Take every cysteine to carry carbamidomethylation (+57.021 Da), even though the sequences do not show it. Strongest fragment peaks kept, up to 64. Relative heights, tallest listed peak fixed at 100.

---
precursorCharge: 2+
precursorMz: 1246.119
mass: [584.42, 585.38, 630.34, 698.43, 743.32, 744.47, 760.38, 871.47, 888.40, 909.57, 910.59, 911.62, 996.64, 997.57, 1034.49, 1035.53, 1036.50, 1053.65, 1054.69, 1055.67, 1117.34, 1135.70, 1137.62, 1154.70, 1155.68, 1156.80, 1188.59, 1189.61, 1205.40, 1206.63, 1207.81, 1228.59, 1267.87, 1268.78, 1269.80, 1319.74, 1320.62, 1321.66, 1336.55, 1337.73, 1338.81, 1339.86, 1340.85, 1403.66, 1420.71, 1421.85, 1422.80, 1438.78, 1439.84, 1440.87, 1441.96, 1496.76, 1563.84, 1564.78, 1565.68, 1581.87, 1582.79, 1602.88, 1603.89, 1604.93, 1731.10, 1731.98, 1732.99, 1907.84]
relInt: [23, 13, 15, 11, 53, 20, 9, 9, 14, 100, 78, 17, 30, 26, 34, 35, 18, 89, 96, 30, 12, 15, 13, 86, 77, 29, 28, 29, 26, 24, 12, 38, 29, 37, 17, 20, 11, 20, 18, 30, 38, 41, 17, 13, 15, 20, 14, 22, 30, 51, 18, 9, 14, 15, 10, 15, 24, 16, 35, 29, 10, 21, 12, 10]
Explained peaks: 584.42 [y5], 698.43 [y6], 909.57 [y8], 996.64 [y9], 1053.65 [y10], 1154.70 [y11], 1267.87 [y12], 1338.81 [y13], 1439.84 [y14], 1602.88 [y15], 1731.10 [y16], 760.38 [b6], 888.40 [b7], 1336.55 [b11], 1581.87 [b14], 1137.62 [y11-NH3], 1421.85 [y14-H2O], 630.34 [b5-NH3], 743.32 [b6-NH3], 871.47 [b7-NH3], 1034.49 [b8-NH3], 1319.74 [b11-NH3], 1420.71 [b12-NH3], 1563.84 [b14-H2O], 1564.78 [b14-NH3], 744.47 [b6-NH3 M+1], 1155.68 [y11 M+1], 1320.62 [b11-NH3 M+1], 1565.68 [b14-NH3 M+1]
Proposed peptides:
1. QM[Oxidation]DQQLQYTALTGSPNNPLVQK isolated at M+1: 0.98
Mods: oxidation on M2; Chemical formula: C106H172N30O37S; Matched intensity: 47%; Backbone bonds with an ion: 11 of 21; Organism: Saccharomyces cerevisiae; Measured neutral mass: 2490.223 Da (M+1 peak); Residues whose order the peaks leave open: Q1-L6, P15-N16, P18-K22

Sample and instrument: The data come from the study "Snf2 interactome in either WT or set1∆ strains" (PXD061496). Species: Saccharomyces cerevisiae. The study asks whether the histone H3K4 methyltransferase complex SET1C/COMPASS interacts with and methylates the SWI/SNF remodeler subunit Snf2 in vivo. GFP-tagged Snf2 was affinity-purified with GFP nanobodies from wild-type and set1 deletion yeast strains (three biological replicates each, plus untagged controls), and co-purifying proteins and modifications were identified by LC-MS/MS. The peptides result from digestion with trypsin. Analysis was carried out on Orbitrap Fusion. Expect fragment mass errors of up to 0.5 m/z.